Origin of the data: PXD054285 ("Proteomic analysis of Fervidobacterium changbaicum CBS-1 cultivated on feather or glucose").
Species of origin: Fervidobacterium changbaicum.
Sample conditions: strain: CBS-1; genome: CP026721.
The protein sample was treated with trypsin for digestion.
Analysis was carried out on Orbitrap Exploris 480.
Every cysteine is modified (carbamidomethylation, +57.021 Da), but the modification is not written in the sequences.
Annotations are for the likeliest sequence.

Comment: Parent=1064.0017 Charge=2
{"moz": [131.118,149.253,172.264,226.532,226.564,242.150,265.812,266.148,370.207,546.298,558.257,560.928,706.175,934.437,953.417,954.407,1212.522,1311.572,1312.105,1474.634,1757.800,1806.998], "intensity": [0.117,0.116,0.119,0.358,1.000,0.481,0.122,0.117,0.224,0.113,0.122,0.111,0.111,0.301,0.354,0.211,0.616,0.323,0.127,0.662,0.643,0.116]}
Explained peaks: y10+ = 953.417 | y12+ +CV = 1212.522 | y13+ +V = 1311.572 | y14+ +Y = 1474.634 | y17+ +PSV = 1757.800 | b2+ +LQ = 242.150 | b3+ +Q = 370.207 | y18-H2O++ = 934.437
Call: LQQPSVYVCVGTGCTASGSR
Confidence: fairly confident
Could also be: none found
Modifications: only the fixed ones; Chemical formula: C87H143N27O31S2; Theoretical neutral mass: 2125.9885 Da; Matched intensity: 56%; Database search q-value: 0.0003; Measured neutral mass: 2125.989 Da; Order not shown by the fragments: L1-Q2, P4-V6, C9-V10, G11-R20